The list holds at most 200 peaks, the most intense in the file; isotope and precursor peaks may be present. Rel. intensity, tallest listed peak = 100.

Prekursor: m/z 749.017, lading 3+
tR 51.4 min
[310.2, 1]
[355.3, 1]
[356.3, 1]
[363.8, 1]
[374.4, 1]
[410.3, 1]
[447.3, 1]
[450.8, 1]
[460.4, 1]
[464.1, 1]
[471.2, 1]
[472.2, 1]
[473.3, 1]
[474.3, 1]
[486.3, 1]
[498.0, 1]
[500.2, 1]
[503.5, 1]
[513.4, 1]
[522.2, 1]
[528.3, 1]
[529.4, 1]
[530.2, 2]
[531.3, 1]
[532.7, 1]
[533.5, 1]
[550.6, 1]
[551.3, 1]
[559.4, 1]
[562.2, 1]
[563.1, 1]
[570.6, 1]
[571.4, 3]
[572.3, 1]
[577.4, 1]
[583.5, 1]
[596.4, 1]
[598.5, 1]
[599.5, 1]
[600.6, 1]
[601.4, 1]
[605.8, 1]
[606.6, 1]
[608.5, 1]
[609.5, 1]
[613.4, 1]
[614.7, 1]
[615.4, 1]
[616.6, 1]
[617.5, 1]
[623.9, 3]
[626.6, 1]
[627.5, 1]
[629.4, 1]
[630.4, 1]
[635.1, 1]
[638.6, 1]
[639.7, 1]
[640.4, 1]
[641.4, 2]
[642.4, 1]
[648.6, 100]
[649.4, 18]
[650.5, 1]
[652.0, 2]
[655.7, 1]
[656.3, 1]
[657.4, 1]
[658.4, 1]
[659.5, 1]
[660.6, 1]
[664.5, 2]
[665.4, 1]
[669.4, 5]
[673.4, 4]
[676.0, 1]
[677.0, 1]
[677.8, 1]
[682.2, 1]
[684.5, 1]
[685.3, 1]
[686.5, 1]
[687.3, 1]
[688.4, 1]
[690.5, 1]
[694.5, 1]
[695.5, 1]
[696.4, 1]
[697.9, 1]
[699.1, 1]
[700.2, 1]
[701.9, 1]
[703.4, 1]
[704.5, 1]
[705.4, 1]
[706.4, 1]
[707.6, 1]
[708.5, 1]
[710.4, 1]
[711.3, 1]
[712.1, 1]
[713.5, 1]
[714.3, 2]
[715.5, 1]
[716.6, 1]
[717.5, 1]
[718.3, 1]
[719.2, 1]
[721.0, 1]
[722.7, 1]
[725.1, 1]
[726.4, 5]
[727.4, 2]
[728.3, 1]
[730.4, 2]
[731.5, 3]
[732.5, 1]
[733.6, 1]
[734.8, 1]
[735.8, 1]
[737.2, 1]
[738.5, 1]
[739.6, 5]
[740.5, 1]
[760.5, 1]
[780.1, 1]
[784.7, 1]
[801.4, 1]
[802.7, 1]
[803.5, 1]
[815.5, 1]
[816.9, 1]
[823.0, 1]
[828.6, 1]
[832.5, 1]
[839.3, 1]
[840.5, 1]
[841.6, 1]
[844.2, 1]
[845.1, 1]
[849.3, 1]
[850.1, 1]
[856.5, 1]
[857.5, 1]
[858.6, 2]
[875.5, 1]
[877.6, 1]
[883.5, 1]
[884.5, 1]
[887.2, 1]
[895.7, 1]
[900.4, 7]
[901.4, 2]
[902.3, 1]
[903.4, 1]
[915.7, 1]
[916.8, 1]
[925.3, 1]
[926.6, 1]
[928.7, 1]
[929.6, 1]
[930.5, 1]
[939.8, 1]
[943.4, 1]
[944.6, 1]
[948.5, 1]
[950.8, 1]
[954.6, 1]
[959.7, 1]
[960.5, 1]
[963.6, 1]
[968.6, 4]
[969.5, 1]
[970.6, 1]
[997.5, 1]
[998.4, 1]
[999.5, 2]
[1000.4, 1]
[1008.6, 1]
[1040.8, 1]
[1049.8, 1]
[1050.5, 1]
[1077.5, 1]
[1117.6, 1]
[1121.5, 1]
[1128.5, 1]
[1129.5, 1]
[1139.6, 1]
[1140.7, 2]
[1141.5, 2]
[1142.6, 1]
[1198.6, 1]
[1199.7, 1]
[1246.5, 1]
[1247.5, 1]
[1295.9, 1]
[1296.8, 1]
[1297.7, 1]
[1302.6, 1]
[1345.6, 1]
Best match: IRNEQSQTC(+57.02)EVC(+71.04)PVGYYK
Match confidence: possible
Other candidates: none found
Assigned peaks: 726.4 y6; 900.4 y7; 999.5 y8; 623.9 b10++; 673.4 b11++; 968.6 b16++; 664.5 b11-H2O++; 727.4 y6 13C; 901.4 y7 13C; 1000.4 y8 13C

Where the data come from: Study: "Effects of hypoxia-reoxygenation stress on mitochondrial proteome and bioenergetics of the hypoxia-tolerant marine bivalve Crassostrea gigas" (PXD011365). Species of origin: Magallana gigas. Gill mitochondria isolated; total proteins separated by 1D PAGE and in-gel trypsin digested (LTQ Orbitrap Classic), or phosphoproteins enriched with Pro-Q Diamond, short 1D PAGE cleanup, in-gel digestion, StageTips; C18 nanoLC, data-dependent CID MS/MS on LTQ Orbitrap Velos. The sample: material: gill mitochondria; extract: phosphoprotein-enriched mitochondrial proteins. Peptides were produced with trypsin as the protease. The spectra were recorded with CID fragmentation. Fragments were measured at unit resolution, so match them within 0.5 m/z.